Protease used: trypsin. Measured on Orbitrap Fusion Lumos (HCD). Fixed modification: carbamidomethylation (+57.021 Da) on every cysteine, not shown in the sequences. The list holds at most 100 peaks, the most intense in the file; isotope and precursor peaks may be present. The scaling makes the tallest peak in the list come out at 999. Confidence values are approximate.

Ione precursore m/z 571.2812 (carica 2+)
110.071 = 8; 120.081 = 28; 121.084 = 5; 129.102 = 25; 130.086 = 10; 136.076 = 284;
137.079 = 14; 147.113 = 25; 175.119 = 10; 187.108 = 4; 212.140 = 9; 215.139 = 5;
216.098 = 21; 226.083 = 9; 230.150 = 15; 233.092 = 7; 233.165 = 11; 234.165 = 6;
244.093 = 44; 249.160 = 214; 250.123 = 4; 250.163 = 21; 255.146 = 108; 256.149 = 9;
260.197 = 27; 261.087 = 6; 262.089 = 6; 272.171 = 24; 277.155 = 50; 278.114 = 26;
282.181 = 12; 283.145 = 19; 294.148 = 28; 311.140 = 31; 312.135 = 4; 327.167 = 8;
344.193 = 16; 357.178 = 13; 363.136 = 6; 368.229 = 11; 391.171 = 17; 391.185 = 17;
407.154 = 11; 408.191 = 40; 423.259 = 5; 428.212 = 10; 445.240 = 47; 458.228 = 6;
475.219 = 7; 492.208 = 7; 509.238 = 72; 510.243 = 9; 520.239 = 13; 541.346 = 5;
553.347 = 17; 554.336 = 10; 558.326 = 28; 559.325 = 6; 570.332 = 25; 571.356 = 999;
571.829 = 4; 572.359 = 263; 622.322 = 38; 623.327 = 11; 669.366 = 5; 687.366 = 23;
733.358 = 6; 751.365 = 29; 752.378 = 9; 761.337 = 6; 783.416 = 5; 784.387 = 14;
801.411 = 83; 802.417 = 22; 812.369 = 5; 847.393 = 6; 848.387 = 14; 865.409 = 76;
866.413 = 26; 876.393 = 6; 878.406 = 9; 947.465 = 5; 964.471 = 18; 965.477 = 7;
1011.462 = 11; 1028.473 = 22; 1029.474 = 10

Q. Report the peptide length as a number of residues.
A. Its length is 9 residues.

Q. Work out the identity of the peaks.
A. y1 +K = 147.113; y2 +M[+15.9949] = 294.148; y3 +N = 408.191; y4 +T = 509.238; y5 +I = 622.322; y6 +E = 751.365; y7 +N = 865.409; y8 +Y = 1028.473; b2 +LY = 277.155; b4 +NE = 520.239; y1-H2O = 129.102; y1-NH3 = 130.086; y2-CH4SO = 230.150; y3-CH4SO = 344.193; y4-CH4SO = 445.240; y4-NH3 = 492.208; y5-CH4SO = 558.326; y6-CH4SO = 687.366; y6-H2O = 733.358; y7-CH4SO = 801.411; y7-H2O = 847.393; y7-NH3 = 848.387; y8-CH4SO = 964.471; a2 = 249.160; int. IT = 215.139; int. TN = 216.098; int. NE-H2O = 226.083; int. NE = 244.093; int. YN = 278.114; int. NEI = 357.178; int. TNM[+15.9949] = 363.136; int. YNE = 407.154; int. NEIT = 458.228; imm. Y = 136.076; imm. Y+i = 137.079; a2+i = 250.163; y4+i = 510.243; y5-CH4SO+i = 559.325; y5+i = 623.327; y7-CH4SO+i = 802.417; y7+i = 866.413; y8-CH4SO+i = 965.477; y8+i = 1029.474

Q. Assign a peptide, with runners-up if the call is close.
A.
#1 LYNEITNM[+15.9949]K: confident, 99%

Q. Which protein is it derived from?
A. Ribosome biogenesis protein TSR1, putative (PF3D7_1451900, Q8IKV7), residues 237 to 245.